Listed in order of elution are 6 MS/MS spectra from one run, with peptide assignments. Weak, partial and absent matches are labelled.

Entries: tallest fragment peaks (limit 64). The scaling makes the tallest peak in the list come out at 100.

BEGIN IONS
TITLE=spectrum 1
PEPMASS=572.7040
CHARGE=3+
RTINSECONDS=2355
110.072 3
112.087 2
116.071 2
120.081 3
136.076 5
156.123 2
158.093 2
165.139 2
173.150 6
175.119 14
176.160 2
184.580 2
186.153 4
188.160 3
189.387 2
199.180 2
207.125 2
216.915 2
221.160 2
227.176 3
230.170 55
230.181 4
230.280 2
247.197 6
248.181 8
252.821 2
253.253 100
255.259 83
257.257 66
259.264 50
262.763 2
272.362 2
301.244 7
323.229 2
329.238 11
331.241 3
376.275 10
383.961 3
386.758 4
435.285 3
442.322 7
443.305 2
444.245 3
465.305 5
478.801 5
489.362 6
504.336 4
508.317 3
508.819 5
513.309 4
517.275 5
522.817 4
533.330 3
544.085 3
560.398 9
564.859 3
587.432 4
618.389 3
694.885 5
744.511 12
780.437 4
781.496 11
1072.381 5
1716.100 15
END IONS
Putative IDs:
1) [TMT6plex]-K[TMT6plex]GQPSSLALK[TMT6plex]: 90%
Calculated mass: 1715.0914 Da
Bond coverage: 7 of 9
Neutral mass: 1715.090 Da
Order not fixed by the main ion series: G2-Q3, S6-L7
Interpreted peaks:
m/z 230.170: intact tag
m/z 376.275: y1
m/z 386.758: b3++
m/z 435.285: b4++
m/z 478.801: b5++
m/z 489.362: y2
m/z 513.309: b6-H2O++
m/z 560.398: y3
m/z 587.432: b1
m/z 744.511: a3
m/z 1716.100: prec

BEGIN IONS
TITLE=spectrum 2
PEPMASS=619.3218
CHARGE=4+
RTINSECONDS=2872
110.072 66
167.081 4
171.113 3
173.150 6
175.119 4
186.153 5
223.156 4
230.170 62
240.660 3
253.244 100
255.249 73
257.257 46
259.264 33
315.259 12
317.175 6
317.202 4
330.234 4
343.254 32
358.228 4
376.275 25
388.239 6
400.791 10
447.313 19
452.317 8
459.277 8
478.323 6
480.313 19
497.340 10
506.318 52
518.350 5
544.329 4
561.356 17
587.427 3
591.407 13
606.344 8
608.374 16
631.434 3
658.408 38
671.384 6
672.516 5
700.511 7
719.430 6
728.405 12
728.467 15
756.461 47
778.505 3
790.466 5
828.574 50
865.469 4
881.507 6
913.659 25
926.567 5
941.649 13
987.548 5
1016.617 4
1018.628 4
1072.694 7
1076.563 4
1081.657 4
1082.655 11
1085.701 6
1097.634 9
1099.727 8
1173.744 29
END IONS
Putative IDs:
1) [TMT6plex]-LHQMGLDWSTPNHGPIQSAR: 90%
Calculated mass: 2473.2488 Da
Bond coverage: 8 of 19
Neutral mass: 2473.258 Da
Order not fixed by the main ion series: M4-T10, P11-N12, P15-A19
Interpreted peaks:
m/z 110.072: Imm-H
m/z 175.119: y1
m/z 230.170: intact tag
m/z 240.660: b2++
m/z 315.259: a1
m/z 343.254: b1
m/z 452.317: a2
m/z 480.313: b2
m/z 608.374: b3
m/z 671.384: y6
m/z 728.405: y7
m/z 865.469: y8
m/z 1076.563: y10

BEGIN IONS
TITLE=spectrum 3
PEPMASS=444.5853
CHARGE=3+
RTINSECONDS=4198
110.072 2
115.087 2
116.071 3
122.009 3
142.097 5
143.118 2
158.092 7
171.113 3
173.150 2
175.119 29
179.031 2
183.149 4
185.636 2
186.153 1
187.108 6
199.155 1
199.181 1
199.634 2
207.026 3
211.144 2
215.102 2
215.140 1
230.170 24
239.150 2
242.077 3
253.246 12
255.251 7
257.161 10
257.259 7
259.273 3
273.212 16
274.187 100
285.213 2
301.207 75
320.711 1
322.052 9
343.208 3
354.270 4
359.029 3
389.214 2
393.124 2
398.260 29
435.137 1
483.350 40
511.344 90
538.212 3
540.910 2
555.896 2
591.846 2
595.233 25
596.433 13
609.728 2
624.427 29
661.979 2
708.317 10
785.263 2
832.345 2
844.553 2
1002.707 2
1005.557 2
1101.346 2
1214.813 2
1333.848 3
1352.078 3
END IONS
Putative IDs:
1) [+229.1629]-APLLLGC[+45.9877]DVR: 60%
2) [+229.1629]-APLLIGC[+45.9877]DVR: 30%
The I/L forms fit the peaks equally well.
Neutral mass: 1330.734 Da
Interpreted peaks for the leading candidate:
m/z 143.118: LG-CO internal
m/z 158.092: y1-NH3
m/z 171.113: LG internal
m/z 175.119: y1
m/z 179.031: GC[+45.9877]-CO internal
m/z 183.149: PL-CO internal
m/z 187.108: DV-CO internal
m/z 207.026: GC[+45.9877] internal
m/z 211.144: PL internal
m/z 215.102: DV internal
m/z 230.170: intact tag
m/z 257.161: y2-NH3
m/z 273.212: a1
m/z 274.187: y2
m/z 301.207: b1
m/z 322.052: GC[+45.9877]D internal
m/z 389.214: y3
m/z 398.260: b2
m/z 435.137: LGC[+45.9877]D internal
m/z 483.350: a3
m/z 511.344: b3
m/z 538.212: y4
m/z 595.233: y5
m/z 596.433: a4
m/z 624.427: b4
m/z 708.317: y6

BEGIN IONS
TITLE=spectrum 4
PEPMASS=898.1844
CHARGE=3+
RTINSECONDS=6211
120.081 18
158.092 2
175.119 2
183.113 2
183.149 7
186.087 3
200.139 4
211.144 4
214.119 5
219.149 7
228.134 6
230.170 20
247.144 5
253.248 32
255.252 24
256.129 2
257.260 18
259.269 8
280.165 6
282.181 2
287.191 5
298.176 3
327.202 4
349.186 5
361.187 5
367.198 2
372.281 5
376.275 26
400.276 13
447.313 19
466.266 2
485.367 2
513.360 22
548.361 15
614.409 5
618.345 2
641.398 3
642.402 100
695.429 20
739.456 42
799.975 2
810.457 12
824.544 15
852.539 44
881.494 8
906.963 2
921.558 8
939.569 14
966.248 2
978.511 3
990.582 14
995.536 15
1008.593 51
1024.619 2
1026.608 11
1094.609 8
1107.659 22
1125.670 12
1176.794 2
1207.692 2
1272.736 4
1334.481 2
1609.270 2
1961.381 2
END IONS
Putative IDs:
1) [TMT6plex]-GLIEPISSVFVNLVNADFTAK[TMT6plex]: 99%
Calculated mass: 2691.5253 Da
Bond coverage: 19 of 20
Neutral mass: 2691.531 Da
Order not fixed by the main ion series: V11-N12
Interpreted peaks:
m/z 120.081: Imm-F
m/z 158.092: NA-CO internal
m/z 183.149: PI-CO internal
m/z 186.087: NA internal
m/z 200.139: NL-CO internal
m/z 211.144: PI internal
m/z 214.119: VN internal
m/z 219.149: VF-CO internal
m/z 228.134: NL internal
m/z 230.170: intact tag
m/z 247.144: VF internal
m/z 280.165: PIS-H2O internal
m/z 287.191: b1
m/z 298.176: PIS internal
m/z 327.202: VNL internal
m/z 361.187: FVN internal
m/z 372.281: a2
m/z 376.275: y1
m/z 400.276: b2
m/z 447.313: y2
m/z 485.367: a3
m/z 513.360: b3
m/z 548.361: y3
m/z 614.409: a4
m/z 642.402: b4
m/z 695.429: y4
m/z 739.456: b5
m/z 810.457: y5
m/z 824.544: a6
m/z 852.539: b6
m/z 881.494: y6
m/z 921.558: b7-H2O
m/z 939.569: b7
m/z 978.511: y7-NH3
m/z 995.536: y7
m/z 1008.593: b8-H2O
m/z 1026.608: b8
m/z 1094.609: y8
m/z 1107.659: b9-H2O
m/z 1125.670: b9
m/z 1207.692: y9
m/z 1272.736: b10

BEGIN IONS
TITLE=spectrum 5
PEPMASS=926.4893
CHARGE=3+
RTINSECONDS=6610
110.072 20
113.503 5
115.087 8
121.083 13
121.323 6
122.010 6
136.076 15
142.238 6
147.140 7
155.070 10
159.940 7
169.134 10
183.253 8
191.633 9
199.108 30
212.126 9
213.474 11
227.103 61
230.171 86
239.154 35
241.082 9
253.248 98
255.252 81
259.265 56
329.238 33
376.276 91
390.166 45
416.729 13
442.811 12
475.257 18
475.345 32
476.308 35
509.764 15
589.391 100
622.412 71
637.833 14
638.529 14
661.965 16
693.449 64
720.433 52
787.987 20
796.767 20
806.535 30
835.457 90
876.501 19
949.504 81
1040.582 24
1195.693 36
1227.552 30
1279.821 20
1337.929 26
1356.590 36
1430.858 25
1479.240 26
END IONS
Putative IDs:
1) [+229.1629]-VFIMDNC[+45.9877]EELIPEYLAFVK[+229.1629]: 90%
Neutral mass: 2776.446 Da
Interpreted peaks:
m/z 136.076: Imm-Y
m/z 199.108: PE-CO internal
m/z 227.103: PE internal
m/z 230.171: intact tag
m/z 329.238: b1
m/z 376.276: y1
m/z 390.166: PEY internal
m/z 475.345: y2
m/z 476.308: b2
m/z 589.391: b3
m/z 622.412: y3
m/z 693.449: y4
m/z 720.433: b4
m/z 806.535: y5
m/z 835.457: b5
m/z 949.504: b6
m/z 1195.693: y8
m/z 1227.552: b8
m/z 1356.590: b9

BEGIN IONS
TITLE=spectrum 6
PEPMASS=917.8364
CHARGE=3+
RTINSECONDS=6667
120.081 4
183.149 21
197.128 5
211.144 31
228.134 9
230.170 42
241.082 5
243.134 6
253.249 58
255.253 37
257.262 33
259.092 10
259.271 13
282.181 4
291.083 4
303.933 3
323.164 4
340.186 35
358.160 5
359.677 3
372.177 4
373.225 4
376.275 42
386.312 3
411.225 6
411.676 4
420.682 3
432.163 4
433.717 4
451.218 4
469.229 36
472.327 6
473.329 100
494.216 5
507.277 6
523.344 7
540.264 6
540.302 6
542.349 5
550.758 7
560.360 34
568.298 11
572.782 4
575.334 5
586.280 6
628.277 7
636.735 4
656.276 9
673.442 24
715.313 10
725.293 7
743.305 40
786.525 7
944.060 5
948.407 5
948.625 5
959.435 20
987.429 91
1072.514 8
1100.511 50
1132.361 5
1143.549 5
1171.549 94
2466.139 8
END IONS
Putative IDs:
1) [+229.1629]-YNC[+45.9877]SPFIAPLEEVVQILSPK[+229.1629]: 90%
Neutral mass: 2750.487 Da
Interpreted peaks:
m/z 120.081: Imm-F
m/z 183.149: PL-CO internal
m/z 211.144: PL internal
m/z 228.134: VQ internal
m/z 230.170: intact tag
m/z 241.082: EE-H2O internal
m/z 243.134: LE internal
m/z 259.092: EE internal
m/z 282.181: IAP internal
m/z 340.186: PLE internal
m/z 358.160: EEV internal
m/z 372.177: LEE internal
m/z 376.275: y1
m/z 411.225: APLE internal
m/z 469.229: PLEE internal
m/z 473.329: y2
m/z 507.277: b2
m/z 542.349: y3-H2O
m/z 560.360: y3
m/z 568.298: PLEEV internal
m/z 628.277: a3
m/z 656.276: b3
m/z 673.442: y4
m/z 715.313: a4
m/z 725.293: b4-H2O
m/z 743.305: b4
m/z 786.525: y5
m/z 959.435: a6
m/z 987.429: b6
m/z 1072.514: a7
m/z 1100.511: b7
m/z 1143.549: a8
m/z 1171.549: b8

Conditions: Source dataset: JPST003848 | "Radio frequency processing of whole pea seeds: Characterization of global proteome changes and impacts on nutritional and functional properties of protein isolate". Sample: Lathyrus oleraceus subsp. oleraceus. Sample conditions: material: seed protein isolate. For digestion, trypsin was used. Mass spectrometer: Q Exactive.